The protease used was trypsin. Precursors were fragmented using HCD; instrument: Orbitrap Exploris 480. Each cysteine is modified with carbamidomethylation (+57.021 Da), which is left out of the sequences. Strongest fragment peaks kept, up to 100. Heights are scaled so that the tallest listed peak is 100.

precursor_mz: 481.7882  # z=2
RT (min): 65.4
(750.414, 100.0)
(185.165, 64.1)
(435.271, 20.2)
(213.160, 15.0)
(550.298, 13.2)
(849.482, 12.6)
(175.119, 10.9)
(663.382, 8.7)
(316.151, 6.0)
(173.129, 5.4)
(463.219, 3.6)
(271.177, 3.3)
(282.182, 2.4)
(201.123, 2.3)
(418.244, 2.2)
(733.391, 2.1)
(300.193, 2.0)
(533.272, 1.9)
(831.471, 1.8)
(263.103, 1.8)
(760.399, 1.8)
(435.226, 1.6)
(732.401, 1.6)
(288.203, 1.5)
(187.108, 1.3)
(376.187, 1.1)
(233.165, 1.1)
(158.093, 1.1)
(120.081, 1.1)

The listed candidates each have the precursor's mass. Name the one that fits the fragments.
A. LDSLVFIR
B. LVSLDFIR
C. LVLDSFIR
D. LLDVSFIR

Candidate B.

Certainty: secure
Fragment ions:
750.414: y6
185.165: a2
435.271: y3
213.160: b2
550.298: y4
849.482: y7
175.119: y1
663.382: y5
316.151: int(SLD)
173.129: int(SL-CO)
463.219: int(SLDF)
271.177: y2-NH3
282.182: b3-H2O
201.123: int(SL)
418.244: y3-NH3
733.391: y6-NH3
300.193: b3
533.272: y4-NH3
831.471: y7-H2O
263.103: int(DF)
732.401: y6-H2O
288.203: y2
187.108: int(VS)
376.187: int(LDF)
158.093: y1-NH3
120.081: F immonium